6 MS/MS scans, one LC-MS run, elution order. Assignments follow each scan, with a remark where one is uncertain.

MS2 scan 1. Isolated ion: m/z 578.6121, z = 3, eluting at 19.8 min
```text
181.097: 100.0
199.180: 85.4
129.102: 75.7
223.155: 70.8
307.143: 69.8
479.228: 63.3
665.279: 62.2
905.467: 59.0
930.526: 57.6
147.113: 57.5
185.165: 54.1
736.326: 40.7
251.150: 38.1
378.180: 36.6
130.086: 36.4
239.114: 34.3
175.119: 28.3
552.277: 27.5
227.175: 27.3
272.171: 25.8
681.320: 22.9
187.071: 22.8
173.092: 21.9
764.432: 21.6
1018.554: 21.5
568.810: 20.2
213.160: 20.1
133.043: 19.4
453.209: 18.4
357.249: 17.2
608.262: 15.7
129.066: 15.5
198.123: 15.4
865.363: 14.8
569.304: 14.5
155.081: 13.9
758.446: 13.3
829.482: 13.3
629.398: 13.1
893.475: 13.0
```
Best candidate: [Carbamidomethyl]-VLPMNTGVEAGETAC[Carbamidomethyl]K
Est. probability: 0.25
Could also be: VLPM[Carbamidomethyl]NTGVEAGETAC[Carbamidomethyl]K 0.10
Matched peaks for the leading candidate: 129.102 a1+, 130.086 y1-NH3+, 133.043 Imm-C(cam), 147.113 y1+, 307.143 y2+, 378.180 y3+, 479.228 y4+, 736.326 y7+, 865.363 y8+

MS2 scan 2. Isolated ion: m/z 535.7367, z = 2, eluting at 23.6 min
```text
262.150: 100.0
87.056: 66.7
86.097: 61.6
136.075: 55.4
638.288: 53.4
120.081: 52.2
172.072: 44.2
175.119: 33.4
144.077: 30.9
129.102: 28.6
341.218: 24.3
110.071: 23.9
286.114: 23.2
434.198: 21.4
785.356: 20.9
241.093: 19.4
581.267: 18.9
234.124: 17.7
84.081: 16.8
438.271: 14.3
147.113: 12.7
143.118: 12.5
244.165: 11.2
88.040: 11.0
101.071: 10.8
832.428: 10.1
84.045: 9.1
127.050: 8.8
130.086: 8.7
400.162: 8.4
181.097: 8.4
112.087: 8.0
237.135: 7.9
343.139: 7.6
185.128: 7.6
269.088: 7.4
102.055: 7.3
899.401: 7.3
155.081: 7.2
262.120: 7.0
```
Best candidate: [Carbamidomethyl]-GGNFGFGDSR
Est. probability: 0.70
Matched peaks: 87.056 a1+, 88.040 Imm-D, 112.087 Imm-R-NH3, 120.081 Imm-F, 144.077 a2+, 172.072 b2+, 175.119 y1+, 234.124 NF-CO internal, 262.120 NF internal, 262.150 y2+, 269.088 b3-NH3+, 286.114 b3+, 434.198 y4+, 581.267 y5+, 638.288 y6+, 785.356 y7+, 899.401 y8+

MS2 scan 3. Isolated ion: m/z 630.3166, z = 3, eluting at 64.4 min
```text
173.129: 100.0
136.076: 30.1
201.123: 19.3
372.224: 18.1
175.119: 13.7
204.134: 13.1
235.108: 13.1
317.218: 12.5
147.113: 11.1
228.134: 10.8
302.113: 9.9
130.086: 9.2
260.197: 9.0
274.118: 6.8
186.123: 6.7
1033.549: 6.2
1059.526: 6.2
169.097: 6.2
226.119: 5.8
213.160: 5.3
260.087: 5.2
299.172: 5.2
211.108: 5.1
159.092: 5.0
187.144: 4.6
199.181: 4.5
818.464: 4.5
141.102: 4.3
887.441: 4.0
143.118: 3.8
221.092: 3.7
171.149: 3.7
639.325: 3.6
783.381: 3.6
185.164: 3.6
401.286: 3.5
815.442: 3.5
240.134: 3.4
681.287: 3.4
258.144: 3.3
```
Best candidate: [Carbamidomethyl]-SIYGEKFEDENFILK
Est. probability: 0.35
Matched peaks: 130.086 y1-NH3+, 136.076 Imm-Y, 147.113 y1+, 187.144 y3++, 240.134 b2-H2O+, 258.144 b2+, 260.197 y2+

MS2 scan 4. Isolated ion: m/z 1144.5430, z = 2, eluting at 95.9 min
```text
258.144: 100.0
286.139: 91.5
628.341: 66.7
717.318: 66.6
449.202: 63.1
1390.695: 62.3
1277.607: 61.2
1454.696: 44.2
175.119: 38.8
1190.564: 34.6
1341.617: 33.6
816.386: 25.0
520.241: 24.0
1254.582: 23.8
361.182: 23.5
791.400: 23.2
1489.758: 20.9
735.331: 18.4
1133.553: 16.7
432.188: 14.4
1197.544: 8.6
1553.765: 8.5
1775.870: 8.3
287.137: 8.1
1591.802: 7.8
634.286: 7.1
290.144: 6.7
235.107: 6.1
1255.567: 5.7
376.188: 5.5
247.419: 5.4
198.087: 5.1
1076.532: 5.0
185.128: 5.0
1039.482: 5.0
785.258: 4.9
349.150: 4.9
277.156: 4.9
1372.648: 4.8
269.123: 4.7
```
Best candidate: [Carbamidomethyl]-DLYANTVLSGGTTM[Oxidation]YPGIADR
Est. probability: 0.75
Matched peaks: 175.119 y1+, 185.128 IA internal, 235.107 YA internal, 258.144 a2+, 269.123 ANT-H2O internal, 277.156 LY internal, 286.139 b2+, 287.137 ANT internal, 290.144 y2+, 349.150 YAN internal, 361.182 y3+, 449.202 b3+, 520.241 b4+, 628.341 y6+, 634.286 b5+, 717.318 b6-H2O+, 735.331 b6+, 791.400 y7+, 816.386 b7-H2O+, 1039.482 y9+, 1076.532 y10-CH4SO+, 1133.553 y11-CH4SO+, 1197.544 y11+, 1254.582 y12+, 1277.607 y13-CH4SO+, 1341.617 y13+, 1390.695 y14-CH4SO+, 1454.696 y14+, 1489.758 y15-CH4SO+, 1553.765 y15+

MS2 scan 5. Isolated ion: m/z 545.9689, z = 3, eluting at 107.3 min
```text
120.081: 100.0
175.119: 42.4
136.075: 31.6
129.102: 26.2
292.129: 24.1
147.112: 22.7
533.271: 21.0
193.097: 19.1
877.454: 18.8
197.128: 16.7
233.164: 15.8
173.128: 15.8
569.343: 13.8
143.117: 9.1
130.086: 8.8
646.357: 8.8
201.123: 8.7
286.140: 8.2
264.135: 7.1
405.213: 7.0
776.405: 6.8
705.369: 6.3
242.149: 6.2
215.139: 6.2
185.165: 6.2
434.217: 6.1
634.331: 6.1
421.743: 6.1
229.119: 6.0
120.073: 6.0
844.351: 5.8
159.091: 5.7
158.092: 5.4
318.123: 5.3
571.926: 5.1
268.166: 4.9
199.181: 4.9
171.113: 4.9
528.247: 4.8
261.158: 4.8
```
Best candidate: [Carbamidomethyl]-YAIQLITAASLVC[Carbamidomethyl]R
Est. probability: 0.70
Matched peaks: 136.075 Imm-Y, 158.092 y1-NH3+, 173.128 SL-CO internal, 175.119 y1+, 193.097 a1+, 197.128 IT-H2O internal, 201.123 SL internal, 215.139 IT internal, 242.149 IQ internal, 264.135 a2+, 292.129 b2+, 318.123 y2-NH3+, 405.213 b3+, 434.217 y3+, 533.271 b4+, 634.331 y5+, 646.357 b5+, 705.369 y6+, 776.405 y7+, 877.454 y8+

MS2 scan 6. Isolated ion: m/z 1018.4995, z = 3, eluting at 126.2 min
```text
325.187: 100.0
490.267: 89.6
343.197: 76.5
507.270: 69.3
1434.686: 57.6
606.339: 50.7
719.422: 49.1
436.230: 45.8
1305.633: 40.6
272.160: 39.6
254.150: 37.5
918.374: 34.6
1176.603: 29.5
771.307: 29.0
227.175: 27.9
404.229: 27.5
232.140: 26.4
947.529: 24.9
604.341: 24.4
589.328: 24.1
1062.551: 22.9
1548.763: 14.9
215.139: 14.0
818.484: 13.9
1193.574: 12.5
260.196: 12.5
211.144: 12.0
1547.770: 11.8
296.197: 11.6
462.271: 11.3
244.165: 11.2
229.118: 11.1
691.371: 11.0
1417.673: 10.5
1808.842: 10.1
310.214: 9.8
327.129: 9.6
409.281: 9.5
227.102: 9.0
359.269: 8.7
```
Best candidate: [Carbamidomethyl]-ITAFVPNDGC[Carbamidomethyl]LNFIEENDEVLVAGFGR
Est. probability: 0.75
Matched peaks: 229.118 EV internal, 232.140 y2+, 244.165 a2+, 254.150 b2-H2O+, 272.160 b2+, 325.187 b3-H2O+, 327.129 PND internal, 343.197 b3+, 436.230 y4+, 462.271 a4+, 490.267 b4+, 507.270 y5+, 589.328 b5+, 606.339 y6+, 719.422 y7+, 818.484 y8+, 947.529 y9+, 1062.551 y10+, 1176.603 y11+, 1305.633 y12+, 1417.673 y13-NH3+, 1434.686 y13+, 1547.770 y14+, 1548.763 y14+ 13C

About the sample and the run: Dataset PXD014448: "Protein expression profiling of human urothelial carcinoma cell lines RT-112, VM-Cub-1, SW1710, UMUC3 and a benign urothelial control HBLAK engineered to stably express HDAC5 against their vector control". The origin of the sample is Homo sapiens. Experimental condition: strain: RT-112; material: cultured cells; genotype: HDAC5 overexpression (lentiviral); health: urothelial carcinoma; medium: DMEM GlutaMAX with 10% fetal calf serum. For digestion, trypsin was used. Which instrument and fragmentation? Q Exactive and HCD.